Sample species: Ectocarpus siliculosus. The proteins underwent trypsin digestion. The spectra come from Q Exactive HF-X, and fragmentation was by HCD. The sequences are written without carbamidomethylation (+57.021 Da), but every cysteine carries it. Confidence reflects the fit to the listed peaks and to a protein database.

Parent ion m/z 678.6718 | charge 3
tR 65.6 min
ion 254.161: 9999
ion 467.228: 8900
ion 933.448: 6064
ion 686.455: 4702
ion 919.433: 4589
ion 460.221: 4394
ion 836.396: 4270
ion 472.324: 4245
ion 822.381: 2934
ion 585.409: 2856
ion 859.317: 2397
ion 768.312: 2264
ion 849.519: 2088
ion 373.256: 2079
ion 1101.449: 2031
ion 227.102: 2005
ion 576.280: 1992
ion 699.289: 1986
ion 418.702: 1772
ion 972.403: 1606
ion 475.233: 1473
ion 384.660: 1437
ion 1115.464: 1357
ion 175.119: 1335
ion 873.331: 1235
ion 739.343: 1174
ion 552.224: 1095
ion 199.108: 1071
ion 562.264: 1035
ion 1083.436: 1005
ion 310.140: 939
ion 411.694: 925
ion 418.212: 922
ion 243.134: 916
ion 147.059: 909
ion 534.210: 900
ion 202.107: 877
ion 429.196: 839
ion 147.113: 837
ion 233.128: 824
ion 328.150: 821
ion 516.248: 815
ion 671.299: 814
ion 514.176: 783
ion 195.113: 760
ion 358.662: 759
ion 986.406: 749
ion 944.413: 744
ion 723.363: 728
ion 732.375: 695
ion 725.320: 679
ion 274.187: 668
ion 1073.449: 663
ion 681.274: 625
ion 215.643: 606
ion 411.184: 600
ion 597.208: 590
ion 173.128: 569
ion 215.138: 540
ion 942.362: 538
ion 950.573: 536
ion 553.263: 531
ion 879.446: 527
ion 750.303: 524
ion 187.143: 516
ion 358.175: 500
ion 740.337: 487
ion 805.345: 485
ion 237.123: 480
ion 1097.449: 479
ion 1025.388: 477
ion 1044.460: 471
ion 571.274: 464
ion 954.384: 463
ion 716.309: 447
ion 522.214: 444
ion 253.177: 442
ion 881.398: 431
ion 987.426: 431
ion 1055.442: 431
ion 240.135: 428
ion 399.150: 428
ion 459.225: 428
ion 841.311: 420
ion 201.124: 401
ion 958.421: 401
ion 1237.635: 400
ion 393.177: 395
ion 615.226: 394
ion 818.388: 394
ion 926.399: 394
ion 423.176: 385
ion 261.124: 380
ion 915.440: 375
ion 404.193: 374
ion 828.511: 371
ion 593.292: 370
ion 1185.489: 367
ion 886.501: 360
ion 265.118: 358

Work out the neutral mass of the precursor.
The neutral mass is 2032.994 Da, from (m/z − 1.00728) × 3.

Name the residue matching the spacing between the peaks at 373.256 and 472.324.
Gap 99.068: valine (V), residue mass 99.068.

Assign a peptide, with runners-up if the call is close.
AAPETTPEGDDTYTLVVVR
Estimated confidence: 0.99

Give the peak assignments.
175.119 is y1 | 240.135 is b3 | 274.187 is y2 | 373.256 is y3 | 472.324 is y4 | 553.263 is b6-18 | 571.274 is b6 | 585.409 is y5 | 686.455 is y6 | 723.363 is y13-18^2 | 732.375 is y13^2 | 849.519 is y7 | 950.573 is y8 | 1185.489 is b12 | 1237.635 is y11